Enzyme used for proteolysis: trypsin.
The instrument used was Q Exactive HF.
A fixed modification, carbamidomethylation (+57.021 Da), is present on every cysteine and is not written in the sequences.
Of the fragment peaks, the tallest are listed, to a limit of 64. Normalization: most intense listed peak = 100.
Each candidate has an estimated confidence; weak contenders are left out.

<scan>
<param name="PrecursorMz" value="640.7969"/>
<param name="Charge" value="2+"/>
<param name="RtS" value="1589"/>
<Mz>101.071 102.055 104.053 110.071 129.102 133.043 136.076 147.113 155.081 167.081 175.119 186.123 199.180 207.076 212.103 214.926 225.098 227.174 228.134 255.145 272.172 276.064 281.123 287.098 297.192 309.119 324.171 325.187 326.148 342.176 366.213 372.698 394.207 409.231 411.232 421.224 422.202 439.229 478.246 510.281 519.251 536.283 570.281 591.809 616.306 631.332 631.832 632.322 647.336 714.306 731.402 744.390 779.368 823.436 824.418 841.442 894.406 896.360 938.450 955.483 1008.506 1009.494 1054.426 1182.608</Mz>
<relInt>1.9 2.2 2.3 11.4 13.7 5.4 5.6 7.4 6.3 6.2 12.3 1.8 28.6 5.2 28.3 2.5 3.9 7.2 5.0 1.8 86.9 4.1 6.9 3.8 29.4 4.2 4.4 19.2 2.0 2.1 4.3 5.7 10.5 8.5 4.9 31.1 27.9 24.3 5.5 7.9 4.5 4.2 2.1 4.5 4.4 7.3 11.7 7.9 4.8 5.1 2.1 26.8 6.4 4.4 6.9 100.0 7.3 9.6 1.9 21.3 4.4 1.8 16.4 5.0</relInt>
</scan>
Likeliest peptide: IICDYQTDPR
Est. probability: 90%
PTMs: only the fixed ones
Monoisotopic mass: 1279.5867 Da
Mass error: -5.8 ppm
Share of listed intensity explained: 25%
Neutral mass: 1279.579 Da
Annotation:
* 101.071 = immonium Q
* 133.043 = immonium C(cam)
* 136.076 = immonium Y
* 175.119 = y_1+
* 199.180 = a_2+
* 227.174 = b_2+
* 255.145 = y_2-NH3+
* 272.172 = y_2+
* 616.306 = y_5+
* 779.368 = y_6+
* 894.406 = b_7+
* 1054.426 = y_8+